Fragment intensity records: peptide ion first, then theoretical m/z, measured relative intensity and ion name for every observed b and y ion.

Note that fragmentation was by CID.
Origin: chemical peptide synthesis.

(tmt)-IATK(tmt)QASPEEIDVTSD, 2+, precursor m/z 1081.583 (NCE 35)
(343.2543,1) <b1>
(515.3391,1) <b3>
(536.2198,2) <y5>
(628.3923,1) <b8(2+)>
(692.9136,9) <b9(2+)>
(757.4349,29) <b10(2+)>
(813.9770,20) <b11(2+)>
(871.4905,100) <b12(2+)>
(872.5970,21) <b4>
(907.3891,4) <y8>
(921.0247,48) <b13(2+)>
(971.5485,25) <b14(2+)>
(1000.6555,7) <b5>
(1004.4418,8) <y9>
(1015.0645,8) <b15(2+)>
(1071.6926,4) <b6>
(1158.7247,19) <b7>
(1384.8201,2) <b9>
(1513.8627,2) <b10>
(1819.9122,2) <y15>

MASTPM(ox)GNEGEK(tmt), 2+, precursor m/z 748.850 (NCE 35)
(376.2757,8) <y1>
(391.1646,1) <b4>
(505.3183,2) <y2>
(553.7711,100) <y8(2+)>
(562.3398,19) <y3>
(604.2949,20) <y9(2+)>
(635.2527,2) <b6>
(647.8110,11) <y10(2+)>
(683.3295,4) <y11(2+)>
(691.3824,10) <y4>
(692.2742,4) <b7>
(805.4253,3) <y5>
(806.3171,2) <b8>
(862.4468,9) <y6>
(935.3597,2) <b9>
(1009.4822,3) <y7>
(1106.5349,26) <y8>
(1121.4238,2) <b11>
(1207.5826,1) <y9>

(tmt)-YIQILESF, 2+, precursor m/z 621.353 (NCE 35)
(253.1183,33) <y2>
(382.1609,14) <y3>
(393.2336,4) <b1>
(495.2449,100) <y4>
(506.3176,8) <b2>
(608.3290,8) <y5>
(634.3762,10) <b3>
(736.3876,4) <y6>
(747.4603,33) <b4>
(849.4716,2) <y7>
(860.5443,39) <b5>
(989.5869,67) <b6>
(1076.6189,8) <b7>

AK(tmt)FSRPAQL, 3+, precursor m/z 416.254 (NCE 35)
(132.1019,6) <y1>
(215.1548,2) <b2(2+)>
(260.1605,1) <y2>
(288.6890,2) <b3(2+)>
(332.2050,2) <b4(2+)>
(336.1954,1) <y6(2+)>
(409.7296,22) <y7(2+)>
(428.2504,5) <y4>
(429.3023,15) <b2>
(494.3005,6) <b7(2+)>
(558.3298,100) <b8(2+)>
(584.3515,2) <y5>
(671.3835,2) <y6>

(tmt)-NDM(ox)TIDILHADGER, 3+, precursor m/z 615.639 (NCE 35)
(342.6566,55) <y6(2+)>
(344.2131,5) <b1>
(361.1830,36) <y3>
(399.1987,14) <y7(2+)>
(455.7407,32) <y8(2+)>
(459.2401,32) <b2>
(476.2100,23) <y4>
(513.2542,14) <y9(2+)>
(547.2471,59) <y5>
(569.7962,9) <y10(2+)>
(606.2755,18) <b3>
(649.8342,23) <b9(2+)>
(684.3060,100) <y6>
(685.3528,50) <b10(2+)>
(693.8377,9) <y12(2+)>
(707.3232,23) <b4>
(742.8663,45) <b11(2+)>
(771.3770,5) <b12(2+)>
(797.3900,36) <y7>
(820.4072,9) <b5>
(835.8983,36) <b13(2+)>
(910.4741,5) <y8>
(935.4341,55) <b6>
(1025.5011,18) <y9>
(1048.5182,18) <b7>
(1161.6023,18) <b8>

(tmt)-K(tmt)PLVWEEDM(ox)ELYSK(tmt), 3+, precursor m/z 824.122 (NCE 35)
(376.2757,24) <y1>
(399.2861,4) <b3(2+)>
(448.8203,16) <b4(2+)>
(463.3078,60) <y2>
(541.8600,12) <b5(2+)>
(587.4281,20) <b1>
(606.3813,40) <b6(2+)>
(626.3711,100) <y3>
(630.3050,4) <y8(2+)>
(670.9026,20) <b7(2+)>
(694.8263,4) <y9(2+)>
(728.4160,68) <b8(2+)>
(739.4551,40) <y4>
(787.8659,20) <y10(2+)>
(797.5649,12) <b3>
(801.9337,32) <b9(2+)>
(866.4550,72) <b10(2+)>
(868.4977,20) <y5>
(896.6334,8) <b4>
(922.9971,64) <b11(2+)>
(942.4686,8) <y13(2+)>
(1004.5287,68) <b12(2+)>
(1015.5331,20) <y6>
(1048.0448,16) <b13(2+)>
(1082.7126,8) <b5>
(1130.5601,12) <y7>
(1211.7552,8) <b6>
(1259.6027,8) <y8>
(1455.8248,4) <b8>
(1574.7246,4) <y10>

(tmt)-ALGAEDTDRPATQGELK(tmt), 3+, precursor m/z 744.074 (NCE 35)
(301.2073,10) <b1>
(376.2757,14) <y1>
(414.2914,10) <b2>
(471.3128,10) <b3>
(489.3598,19) <y2>
(542.3500,5) <b4>
(579.8013,29) <b9(2+)>
(614.8642,100) <y9(2+)>
(671.3926,14) <b5>
(672.3777,19) <y10(2+)>
(675.4238,19) <y4>
(714.3701,5) <b12(2+)>
(722.9015,81) <y11(2+)>
(778.3993,10) <b13(2+)>
(780.4150,24) <y12(2+)>
(786.4195,62) <b6>
(803.4824,5) <y5>
(871.4313,24) <b15(2+)>
(880.4548,10) <y14(2+)>
(887.4672,5) <b7>
(904.5301,10) <y6>
(908.9656,19) <y15(2+)>
(927.9734,19) <b16(2+)>
(965.5076,33) <y16(2+)>
(1002.4941,38) <b8>
(1072.6200,24) <y8>

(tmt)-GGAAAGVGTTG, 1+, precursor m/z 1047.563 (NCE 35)
(344.2131,6) <b2>
(415.2502,25) <b3>
(486.2874,45) <b4>
(557.3245,48) <b5>
(614.3459,93) <b6>
(713.4144,100) <b7>
(770.4358,39) <b8>
(871.4835,49) <b9>
(972.5312,34) <b10>